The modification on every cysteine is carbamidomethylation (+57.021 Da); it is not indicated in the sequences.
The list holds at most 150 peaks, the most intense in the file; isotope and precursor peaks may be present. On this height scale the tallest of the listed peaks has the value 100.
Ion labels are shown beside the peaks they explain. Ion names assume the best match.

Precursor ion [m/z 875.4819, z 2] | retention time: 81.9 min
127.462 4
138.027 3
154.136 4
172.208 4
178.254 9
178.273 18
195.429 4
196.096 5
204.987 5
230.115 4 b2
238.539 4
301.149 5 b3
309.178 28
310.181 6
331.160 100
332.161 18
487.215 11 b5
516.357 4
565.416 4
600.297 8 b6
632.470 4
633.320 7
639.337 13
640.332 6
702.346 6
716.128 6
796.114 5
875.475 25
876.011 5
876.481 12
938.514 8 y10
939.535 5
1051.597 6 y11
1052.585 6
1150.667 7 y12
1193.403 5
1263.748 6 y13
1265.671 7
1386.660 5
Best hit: (carb)-SVAGEIVLITGAGHGIGR - tentative
Neutral mass: 1748.949 Da

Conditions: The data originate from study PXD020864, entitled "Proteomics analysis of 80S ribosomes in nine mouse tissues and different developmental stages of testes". The sample was prepared from Mus musculus. Recorded for this sample: material: kidney; time: adult; extract: 80S ribosome (monosome) proteins. Peptides were produced with trypsin as the protease. Mass spectrometer Orbitrap Fusion Lumos, fragmentation HCD.